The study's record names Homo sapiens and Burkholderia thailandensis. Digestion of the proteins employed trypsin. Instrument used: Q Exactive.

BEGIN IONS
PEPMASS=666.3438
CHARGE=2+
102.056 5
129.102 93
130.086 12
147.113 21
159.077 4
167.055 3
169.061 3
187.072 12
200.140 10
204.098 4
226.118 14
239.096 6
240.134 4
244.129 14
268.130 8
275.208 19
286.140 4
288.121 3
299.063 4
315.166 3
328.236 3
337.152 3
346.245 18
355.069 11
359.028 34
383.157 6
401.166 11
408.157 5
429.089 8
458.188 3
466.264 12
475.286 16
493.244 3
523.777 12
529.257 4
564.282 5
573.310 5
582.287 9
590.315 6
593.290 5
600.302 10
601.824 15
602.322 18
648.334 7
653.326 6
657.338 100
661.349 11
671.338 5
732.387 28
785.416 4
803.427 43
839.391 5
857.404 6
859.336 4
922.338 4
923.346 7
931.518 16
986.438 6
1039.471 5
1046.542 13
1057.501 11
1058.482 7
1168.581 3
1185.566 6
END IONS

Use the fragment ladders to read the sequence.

Precursor m/z = 666.3438, charge = 2+, neutral mass = 1330.673 Da.

With water plus a proton (19.018) as the starting point, the y ladder from the C-terminus reads:
y1 147.113: +128.095 = K
y2 275.208: +128.095 = K
y3 346.245: +71.037 = A
y4 475.286: +129.041 = E
y5 590.315: +115.029 = D
y6 661.349: +71.034 = A
y7 732.387: +71.038 = A
y8 803.427: +71.040 = A
y9 931.518: +128.091 = K
y10 1046.542: +115.024 = D
The whole peptide (MH+) lies 285.14 above the last y ion, matching possibly E + R, or V + W (order not shown)

b ions, from the N-terminus, starting at a proton (1.007):
b ion 187.072: +186.065 = possibly W, or A + D, or E + G (order not shown)
b ion 286.140: +99.068 = V
b ion 401.166: +115.026 = D
b ion 529.257: +128.091 = K
b ion 600.302: +71.045 = A
b ion 671.338: +71.036 = A
b ion 857.404: +186.066 = possibly W, or A + D, or E + G (order not shown)
b ion 986.438: +129.034 = E
b ion 1185.566: +199.128 = possibly A + K (order not shown)
The last b ion falls 128.10 short of MH+ minus water, which corresponds to K

Sequence with mass gaps: <gap 186.065>VDKAAADEAKK.

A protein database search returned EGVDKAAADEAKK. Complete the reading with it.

EG weighs 186.064, for the gap of 186.065.
Whole peptide: calculated 1330.673 Da, measured 1330.673.

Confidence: 0.99
Marked peaks: 102.056 -> a1, 129.102 -> y1-H2O, 130.086 -> y1-NH3, 147.113 -> y1, 159.077 -> a2, 169.061 -> b2-H2O, 187.072 -> b2, 200.140 -> int. KA, 244.129 -> int. DK, 268.130 -> b3-H2O, 275.208 -> y2, 286.140 -> b3, 315.166 -> int. DKA, 328.236 -> y3-H2O, 346.245 -> y3, 383.157 -> b4-H2O, 401.166 -> b4, 466.264 -> y9^2, 475.286 -> y4, 523.777 -> y10^2, 529.257 -> b5, 573.310 -> y11^2, 582.287 -> b6-H2O, 590.315 -> y5, 593.290 -> b12^2, 600.302 -> b6, 601.824 -> y12^2, 602.322 -> y12^2 13C, 653.326 -> b7-H2O, 657.338 -> precursor-H2O^2, 661.349 -> y6, 671.338 -> b7, 732.387 -> y7, 785.416 -> y8-H2O, 803.427 -> y8, 839.391 -> b9-H2O, 857.404 -> b9, 931.518 -> y9, 986.438 -> b10, 1039.471 -> b11-H2O, 1046.542 -> y10, 1185.566 -> b12